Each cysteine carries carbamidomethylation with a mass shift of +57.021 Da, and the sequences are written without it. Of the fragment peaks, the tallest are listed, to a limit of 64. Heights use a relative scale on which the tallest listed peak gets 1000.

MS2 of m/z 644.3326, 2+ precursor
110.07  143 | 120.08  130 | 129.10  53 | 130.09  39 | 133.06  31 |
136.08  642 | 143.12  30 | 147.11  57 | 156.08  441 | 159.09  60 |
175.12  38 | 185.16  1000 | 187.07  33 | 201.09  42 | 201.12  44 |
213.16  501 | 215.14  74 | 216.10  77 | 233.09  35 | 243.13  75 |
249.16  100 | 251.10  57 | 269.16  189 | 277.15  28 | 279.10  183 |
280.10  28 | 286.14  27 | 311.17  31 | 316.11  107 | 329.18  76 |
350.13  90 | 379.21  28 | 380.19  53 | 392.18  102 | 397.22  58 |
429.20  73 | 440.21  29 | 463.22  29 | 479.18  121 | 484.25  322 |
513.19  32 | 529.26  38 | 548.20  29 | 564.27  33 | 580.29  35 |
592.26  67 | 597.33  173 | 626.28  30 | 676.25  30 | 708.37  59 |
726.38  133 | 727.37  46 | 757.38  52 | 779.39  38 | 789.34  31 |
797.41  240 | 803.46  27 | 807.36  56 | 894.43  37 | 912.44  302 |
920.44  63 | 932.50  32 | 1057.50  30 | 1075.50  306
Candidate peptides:
#1 VLYDAEISQIH (confidence 0.99)
Mods: none
Elemental formula: C58H90N14O19
Calculated mass: 1286.6507 Da
Mass error: -0.0 ppm
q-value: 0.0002
Protein's organism: Homo sapiens
Cleavage: one end was not made by the enzyme
Peak identities: 110.07: immonium H; 136.08: immonium Y; 156.08: y1; 185.16: a2; 187.07: int(DA); 201.09: int(AE); 201.12: int(IS); 213.16: b2; 215.14: int(EI-CO); 216.10: int(SQ); 243.13: int(EI); 249.16: int(LY-CO); 251.10: int(YD-CO); 269.16: y2; 277.15: int(LY); 279.10: int(YD); 311.17: int(ISQ-H2O); 316.11: int(DAE); 329.18: int(ISQ); 350.13: int(YDA); 379.21: y3-H2O; 380.19: y3-NH3; 392.18: int(LYD); 397.22: y3; 429.20: int(DAEI); 463.22: int(LYDA); 479.18: int(YDAE); 484.25: y4; 597.33: y5; 708.37: y6-H2O; 726.38: y6; 797.41: y7; 894.43: y8-H2O; 912.44: y8; 1057.50: y9-H2O; 1075.50: y9

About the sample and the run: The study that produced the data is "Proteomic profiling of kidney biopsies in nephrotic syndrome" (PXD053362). Organism: Homo sapiens. Recorded for this sample: material: laser-microdissected kidney biopsy tissue (FFPE); clinical group: idiopathic nephrotic syndrome. The enzyme used for digestion was trypsin. Setup: Orbitrap Exploris 480, HCD.